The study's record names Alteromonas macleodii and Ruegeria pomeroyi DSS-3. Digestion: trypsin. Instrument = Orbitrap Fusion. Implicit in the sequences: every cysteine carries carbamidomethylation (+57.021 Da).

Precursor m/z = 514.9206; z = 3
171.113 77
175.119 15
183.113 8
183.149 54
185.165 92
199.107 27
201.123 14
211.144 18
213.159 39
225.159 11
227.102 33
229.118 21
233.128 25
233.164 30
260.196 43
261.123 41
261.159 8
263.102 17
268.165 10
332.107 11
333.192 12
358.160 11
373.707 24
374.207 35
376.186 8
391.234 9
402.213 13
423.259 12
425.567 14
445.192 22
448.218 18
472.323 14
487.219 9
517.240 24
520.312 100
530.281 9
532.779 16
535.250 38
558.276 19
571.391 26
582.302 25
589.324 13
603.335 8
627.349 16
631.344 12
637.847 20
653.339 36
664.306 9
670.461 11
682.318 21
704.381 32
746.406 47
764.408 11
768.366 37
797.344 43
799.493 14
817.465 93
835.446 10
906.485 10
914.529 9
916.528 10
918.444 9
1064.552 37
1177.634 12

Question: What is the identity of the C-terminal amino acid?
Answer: K (lysine).

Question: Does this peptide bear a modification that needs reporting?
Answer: No, there is none to report.

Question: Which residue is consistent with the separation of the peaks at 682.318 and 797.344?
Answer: Subtraction gives 115.026, which matches the residue mass of aspartate (D) (115.027).

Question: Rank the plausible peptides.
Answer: KGFDSFDPEPYLK
Confidence: near certain, 99%

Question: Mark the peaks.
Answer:
y2	260.196
b3	333.192
y6(2+)	373.707
int PYL	374.207
y3	423.259
b4	448.218
int PEPY	487.219
b5-18	517.240
y4	520.312
b5	535.250
y5-18	631.344
b6-18	664.306
b6	682.318
y6	746.406
b7	797.344
Apparently also in the isolation window: VAVPLGTAAHYGFLK (3+, m/z 515.29): b2 171.113, y5 627.349, y6 764.408, y7 835.446, y8 906.485, y10 1064.552, y11 1177.634